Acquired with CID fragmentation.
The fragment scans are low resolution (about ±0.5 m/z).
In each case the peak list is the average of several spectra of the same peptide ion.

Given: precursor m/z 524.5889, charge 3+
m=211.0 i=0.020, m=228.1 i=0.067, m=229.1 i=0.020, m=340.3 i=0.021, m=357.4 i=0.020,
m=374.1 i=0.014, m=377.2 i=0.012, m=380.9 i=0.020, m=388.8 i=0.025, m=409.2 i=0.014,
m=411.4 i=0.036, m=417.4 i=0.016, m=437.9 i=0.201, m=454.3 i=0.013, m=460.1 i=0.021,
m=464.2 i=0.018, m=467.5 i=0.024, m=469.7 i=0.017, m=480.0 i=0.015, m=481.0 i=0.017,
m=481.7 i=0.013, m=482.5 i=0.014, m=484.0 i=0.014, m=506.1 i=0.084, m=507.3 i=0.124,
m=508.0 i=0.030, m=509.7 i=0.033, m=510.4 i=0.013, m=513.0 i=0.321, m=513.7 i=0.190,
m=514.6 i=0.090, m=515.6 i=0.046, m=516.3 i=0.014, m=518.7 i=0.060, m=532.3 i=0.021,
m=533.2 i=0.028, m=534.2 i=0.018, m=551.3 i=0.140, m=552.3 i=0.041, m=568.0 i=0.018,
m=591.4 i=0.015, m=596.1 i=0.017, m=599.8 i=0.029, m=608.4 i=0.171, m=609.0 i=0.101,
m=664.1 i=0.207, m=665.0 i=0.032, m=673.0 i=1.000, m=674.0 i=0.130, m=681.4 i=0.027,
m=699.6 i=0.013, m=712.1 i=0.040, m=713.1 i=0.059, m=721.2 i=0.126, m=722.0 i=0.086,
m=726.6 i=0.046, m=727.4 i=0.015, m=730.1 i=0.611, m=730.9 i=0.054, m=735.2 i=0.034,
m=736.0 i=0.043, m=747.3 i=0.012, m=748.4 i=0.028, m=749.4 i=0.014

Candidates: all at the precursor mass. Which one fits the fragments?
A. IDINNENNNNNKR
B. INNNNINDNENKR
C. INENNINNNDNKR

Option C. Matched b and y ions per candidate: 4 for A, 5 for B and 11 for C.

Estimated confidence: very strong
Peaks accounted for: 532.3 [y4]; 437.9 [y7++]; 551.3 [y9++]; 608.4 [y10++]; 673.0 [y11++]; 730.1 [y12++]; 228.1 [b2]; 664.1 [y11-H2O++]